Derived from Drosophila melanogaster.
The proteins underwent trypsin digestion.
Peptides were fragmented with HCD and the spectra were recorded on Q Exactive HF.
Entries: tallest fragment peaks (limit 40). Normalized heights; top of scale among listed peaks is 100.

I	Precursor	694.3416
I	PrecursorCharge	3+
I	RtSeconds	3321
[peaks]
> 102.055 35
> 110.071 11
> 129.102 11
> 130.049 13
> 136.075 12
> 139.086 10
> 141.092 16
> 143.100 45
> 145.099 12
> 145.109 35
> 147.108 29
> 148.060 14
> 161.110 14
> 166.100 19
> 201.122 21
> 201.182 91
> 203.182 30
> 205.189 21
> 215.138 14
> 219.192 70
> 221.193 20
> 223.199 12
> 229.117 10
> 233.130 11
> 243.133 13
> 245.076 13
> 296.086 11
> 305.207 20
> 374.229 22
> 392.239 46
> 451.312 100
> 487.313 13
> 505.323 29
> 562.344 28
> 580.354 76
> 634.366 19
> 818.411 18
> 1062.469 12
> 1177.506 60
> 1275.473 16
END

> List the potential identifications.
  [iTRAQ8plex]-SLES[Phospho]DEDDILEK[iTRAQ8plex] | almost certain, 99%

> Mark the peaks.
| m/z | ion |
|---|---|
| 102.055 | imm. E |
| 305.207 | whole tag |
| 392.239 | b1 |
| 451.312 | y1 |
| 487.313 | b2-H2O |
| 505.323 | b2 |
| 562.344 | y2-H2O |
| 580.354 | y2 |
| 634.366 | b3 |
| 818.411 | b5-H3PO4 |
| 1062.469 | b7-H3PO4 |
| 1177.506 | b8-H3PO4 |
| 1275.473 | b8 |

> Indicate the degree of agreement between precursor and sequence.
The deviation from the calculated m/z of 694.3431 is -2.1 ppm.

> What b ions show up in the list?
b1, b2, b3 and b8.